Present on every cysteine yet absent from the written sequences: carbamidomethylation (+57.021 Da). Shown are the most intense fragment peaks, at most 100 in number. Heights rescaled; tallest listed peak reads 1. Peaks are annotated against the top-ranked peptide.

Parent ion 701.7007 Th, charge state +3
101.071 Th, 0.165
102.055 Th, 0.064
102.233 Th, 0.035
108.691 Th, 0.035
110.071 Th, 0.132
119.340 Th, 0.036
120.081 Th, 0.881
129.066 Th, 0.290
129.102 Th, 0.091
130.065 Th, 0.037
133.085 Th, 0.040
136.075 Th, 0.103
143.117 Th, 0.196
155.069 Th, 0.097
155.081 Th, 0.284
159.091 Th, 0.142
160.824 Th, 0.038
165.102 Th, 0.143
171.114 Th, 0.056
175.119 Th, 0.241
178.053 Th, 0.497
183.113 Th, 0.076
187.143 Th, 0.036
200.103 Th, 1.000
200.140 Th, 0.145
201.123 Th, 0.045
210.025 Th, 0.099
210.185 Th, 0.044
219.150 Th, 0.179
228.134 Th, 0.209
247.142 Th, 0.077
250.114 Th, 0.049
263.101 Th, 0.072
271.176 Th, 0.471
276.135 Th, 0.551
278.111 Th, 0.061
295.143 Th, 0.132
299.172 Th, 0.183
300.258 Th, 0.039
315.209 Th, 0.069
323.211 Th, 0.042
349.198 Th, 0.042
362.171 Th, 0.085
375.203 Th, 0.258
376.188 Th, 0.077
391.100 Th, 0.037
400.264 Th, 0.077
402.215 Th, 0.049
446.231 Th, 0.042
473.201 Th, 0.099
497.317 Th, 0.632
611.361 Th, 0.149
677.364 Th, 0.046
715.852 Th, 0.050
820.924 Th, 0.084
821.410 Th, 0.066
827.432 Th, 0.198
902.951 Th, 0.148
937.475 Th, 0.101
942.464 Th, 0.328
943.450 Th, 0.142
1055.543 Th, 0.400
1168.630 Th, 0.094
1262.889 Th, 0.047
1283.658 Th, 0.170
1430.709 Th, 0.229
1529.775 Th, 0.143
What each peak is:
a2: 101.071
imm. E: 102.055
imm. F: 120.081
b2: 129.066
y1: 175.119
b3: 200.103
internal QV-CO: 200.140
internal VF-CO: 219.150
internal QV: 228.134
internal VF: 247.142
internal FD: 263.101
a4: 271.176
internal FQ: 276.135
b4: 299.172
internal VFD: 362.171
internal VFQ: 375.203
internal FDL: 376.188
y3: 400.264
y4: 497.317
y5: 611.361
y14-NH3²⁺: 820.924
y7: 827.432
y15²⁺: 902.951
y8: 942.464
y9: 1055.543
y10: 1168.630
y11: 1283.658
y12: 1430.709
y13: 1529.775
Sequences that fit:
  AGAVFQVFDLLDSENPPKR 99%
Modified residues: none | Chemical formula: C95H147N25O29 | Theoretical neutral mass: 2102.0797 Da | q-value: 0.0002 | Observed mass: 2102.080 Da

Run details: enzyme=trypsin. Spectra from Orbitrap Fusion. Multiply charged fragments may be listed at their singly charged m/z, since the data were charge-deconvoluted.